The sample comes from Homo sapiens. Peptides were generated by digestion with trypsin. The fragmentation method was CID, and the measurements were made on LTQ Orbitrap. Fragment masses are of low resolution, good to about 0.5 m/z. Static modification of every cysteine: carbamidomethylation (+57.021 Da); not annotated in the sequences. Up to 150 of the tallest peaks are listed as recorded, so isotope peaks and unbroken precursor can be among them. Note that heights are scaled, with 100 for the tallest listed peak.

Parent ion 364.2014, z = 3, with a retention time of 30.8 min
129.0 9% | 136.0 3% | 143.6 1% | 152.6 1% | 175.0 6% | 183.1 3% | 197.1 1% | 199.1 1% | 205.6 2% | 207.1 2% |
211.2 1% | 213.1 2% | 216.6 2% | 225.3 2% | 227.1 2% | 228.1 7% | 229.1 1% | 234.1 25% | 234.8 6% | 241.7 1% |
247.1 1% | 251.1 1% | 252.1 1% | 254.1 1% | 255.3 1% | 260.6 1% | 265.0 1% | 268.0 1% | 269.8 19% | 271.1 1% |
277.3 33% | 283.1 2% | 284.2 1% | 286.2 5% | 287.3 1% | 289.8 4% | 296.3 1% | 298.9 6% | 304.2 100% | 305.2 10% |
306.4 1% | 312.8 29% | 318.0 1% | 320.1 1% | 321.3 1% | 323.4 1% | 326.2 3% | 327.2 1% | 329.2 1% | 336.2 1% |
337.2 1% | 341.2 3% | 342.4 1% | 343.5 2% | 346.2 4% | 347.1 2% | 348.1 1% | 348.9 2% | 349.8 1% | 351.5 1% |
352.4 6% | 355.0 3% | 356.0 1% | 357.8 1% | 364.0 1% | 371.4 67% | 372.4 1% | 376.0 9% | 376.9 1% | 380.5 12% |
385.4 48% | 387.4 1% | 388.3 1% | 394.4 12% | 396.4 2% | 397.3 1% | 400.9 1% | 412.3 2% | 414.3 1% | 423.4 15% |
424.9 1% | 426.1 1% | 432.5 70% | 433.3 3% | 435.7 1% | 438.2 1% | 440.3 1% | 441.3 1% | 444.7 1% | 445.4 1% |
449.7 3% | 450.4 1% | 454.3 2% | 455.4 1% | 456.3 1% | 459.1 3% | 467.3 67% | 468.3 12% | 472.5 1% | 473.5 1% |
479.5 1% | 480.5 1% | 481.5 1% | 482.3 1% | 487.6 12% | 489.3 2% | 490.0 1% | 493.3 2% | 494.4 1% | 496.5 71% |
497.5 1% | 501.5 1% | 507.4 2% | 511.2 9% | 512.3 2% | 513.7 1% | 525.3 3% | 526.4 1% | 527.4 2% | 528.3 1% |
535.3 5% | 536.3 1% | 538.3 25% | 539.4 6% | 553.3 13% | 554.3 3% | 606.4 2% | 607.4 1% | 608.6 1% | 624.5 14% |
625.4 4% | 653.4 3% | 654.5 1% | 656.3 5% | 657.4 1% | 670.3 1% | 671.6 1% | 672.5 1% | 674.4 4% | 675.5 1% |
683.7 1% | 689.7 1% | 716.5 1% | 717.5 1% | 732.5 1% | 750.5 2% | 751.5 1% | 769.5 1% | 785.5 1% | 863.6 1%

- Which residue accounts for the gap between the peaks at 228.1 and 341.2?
  Observed difference: 113.1. Matching residue: leucine or isoleucine (L/I). Residue mass: 113.1.

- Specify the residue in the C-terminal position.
  R = arginine.

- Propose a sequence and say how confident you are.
  1) VKLPDAYER | 99%

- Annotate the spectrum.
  {"136.0": "Imm-Y", "175.0": "y(1)", "228.1": "b(2)", "234.1": "y(3)²⁺", "269.8": "y(4)²⁺", "277.3": "b(5)²⁺", "286.2": "y(2)-H2O", "304.2": "y(2)", "312.8": "b(6)²⁺", "341.2": "b(3)", "376.0": "y(6)²⁺", "385.4": "b(7)-H2O²⁺", "394.4": "b(7)²⁺", "423.4": "y(7)-H2O²⁺", "432.5": "y(7)²⁺", "467.3": "y(3)", "468.3": "y(3) iso1", "496.5": "y(8)²⁺", "535.3": "b(5)-H2O", "536.3": "b(5)-H2O iso1", "538.3": "y(4)", "539.4": "y(4) iso1", "553.3": "b(5)", "554.3": "b(5) iso1", "606.4": "b(6)-H2O", "607.4": "b(6)-H2O iso1", "624.5": "b(6)", "625.4": "b(6) iso1", "653.4": "y(5)", "654.5": "y(5) iso1"}

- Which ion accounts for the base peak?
  m/z 304.2 corresponds to y(2), i.e. the last 2 residues (ER), charge 1+.

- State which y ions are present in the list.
  y1, y2, y3, y4, y5, y6, y7 and y8.

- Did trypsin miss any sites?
  Yes, 1; the enzyme did not cut after K2.